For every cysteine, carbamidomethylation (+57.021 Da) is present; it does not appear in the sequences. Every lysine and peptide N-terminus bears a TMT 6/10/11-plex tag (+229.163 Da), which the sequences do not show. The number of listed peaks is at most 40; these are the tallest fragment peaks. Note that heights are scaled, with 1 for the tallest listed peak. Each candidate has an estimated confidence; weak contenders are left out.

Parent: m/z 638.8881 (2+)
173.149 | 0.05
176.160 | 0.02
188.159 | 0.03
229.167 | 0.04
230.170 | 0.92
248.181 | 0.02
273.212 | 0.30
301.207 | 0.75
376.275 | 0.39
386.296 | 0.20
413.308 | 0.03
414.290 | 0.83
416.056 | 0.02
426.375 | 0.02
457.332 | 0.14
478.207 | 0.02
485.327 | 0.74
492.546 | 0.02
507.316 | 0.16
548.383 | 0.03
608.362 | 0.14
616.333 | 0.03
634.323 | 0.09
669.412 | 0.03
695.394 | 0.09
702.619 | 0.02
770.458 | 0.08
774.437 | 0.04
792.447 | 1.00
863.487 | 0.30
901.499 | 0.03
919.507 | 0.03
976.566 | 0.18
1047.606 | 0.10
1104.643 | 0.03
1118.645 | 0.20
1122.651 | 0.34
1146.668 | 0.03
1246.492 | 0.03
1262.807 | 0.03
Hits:
1. ALAPSTMK - secure
Chemical formula: C51[13C]8H103N11[15N]2O15S
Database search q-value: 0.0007
Observed mass: 1275.762 Da
Specificity: one end was not made by the enzyme
Fragment matches:
- 792.447: y5
- 230.170: whole tag
- 414.290: b2
- 301.207: b1
- 485.327: b3
- 376.275: y1
- 863.487: y6
- 273.212: a1
- 386.296: a2
- 976.566: y7
- 507.316: y2
- 608.362: y3
- 457.332: a3
- 695.394: y4
- 770.458: b6
- 774.437: y5-H2O
- 669.412: b5
- 901.499: b7

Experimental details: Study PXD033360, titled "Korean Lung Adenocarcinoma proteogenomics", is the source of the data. The analysed material came from Homo sapiens. Recorded for this sample: material: lung tissue; clinical group: never-smoker lung adenocarcinoma without EGFR or ALK alteration; extract: tryptic peptides, high-pH reversed-phase fraction, global proteome; fraction: 18. Digest: trypsin. Tandem mass spectra were obtained on Q Exactive by means of HCD fragmentation.